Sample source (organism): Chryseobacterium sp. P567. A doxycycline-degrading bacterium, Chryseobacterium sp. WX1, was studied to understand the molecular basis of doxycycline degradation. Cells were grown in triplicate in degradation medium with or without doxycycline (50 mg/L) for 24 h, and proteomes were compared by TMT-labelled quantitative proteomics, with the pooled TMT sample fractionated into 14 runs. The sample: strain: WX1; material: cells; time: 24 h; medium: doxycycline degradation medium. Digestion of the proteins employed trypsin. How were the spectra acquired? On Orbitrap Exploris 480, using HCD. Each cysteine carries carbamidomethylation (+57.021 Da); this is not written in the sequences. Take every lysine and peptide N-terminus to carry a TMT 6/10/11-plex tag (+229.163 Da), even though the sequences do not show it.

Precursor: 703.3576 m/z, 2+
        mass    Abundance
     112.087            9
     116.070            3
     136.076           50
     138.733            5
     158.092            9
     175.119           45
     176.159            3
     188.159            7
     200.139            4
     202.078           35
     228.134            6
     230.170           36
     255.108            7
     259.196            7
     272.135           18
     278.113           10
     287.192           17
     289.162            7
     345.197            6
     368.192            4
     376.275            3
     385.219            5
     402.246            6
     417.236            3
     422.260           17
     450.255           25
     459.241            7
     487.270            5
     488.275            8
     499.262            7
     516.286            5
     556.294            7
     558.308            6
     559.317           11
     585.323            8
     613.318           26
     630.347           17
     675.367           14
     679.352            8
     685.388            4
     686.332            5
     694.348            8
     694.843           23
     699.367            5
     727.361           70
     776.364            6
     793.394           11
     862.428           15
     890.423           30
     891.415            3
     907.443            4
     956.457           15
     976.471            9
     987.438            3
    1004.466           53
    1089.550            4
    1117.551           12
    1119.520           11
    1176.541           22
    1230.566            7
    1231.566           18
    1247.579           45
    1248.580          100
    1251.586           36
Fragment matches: 175.119 is y1 +R, 289.162 is y2 +N, 402.246 is y3 +L, 516.286 is y4 +N, 679.352 is y5 +Y, 793.394 is y6 +N, 956.457 is y7 +Y, 1119.520 is y8 +Y, 287.192 is b1 +G, 450.255 is b2 +Y, 613.318 is b3 +Y, 727.361 is b4 +N, 890.423 is b5 +Y, 1004.466 is b6 +N, 1117.551 is b7 +L, 158.092 is y1-NH3, 272.135 is y2-NH3, 385.219 is y3-NH3, 499.262 is y4-NH3, 776.364 is y6-NH3, 987.438 is b6-NH3, 259.196 is a1, 422.260 is a2, 585.323 is a3, 699.367 is a4, 862.428 is a5, 976.471 is a6, 1089.550 is a7, 694.348 is p-H2O++, 694.843 is p-NH3++, 200.139 is NL-CO internal, 228.134 is NL internal, 278.113 is YN internal, 112.087 is imm(R-NH3), 136.076 is imm(Y), 230.170 is intact tag
Candidates, best first:
* GYYNYNLNR (99%)
Mods: only the fixed ones | Monoisotopic mass: 1404.6989 Da | Source protein: Outer membrane protein assembly factor (EU348_22005, A0A411DTM6) | Measured neutral mass: 1404.701 Da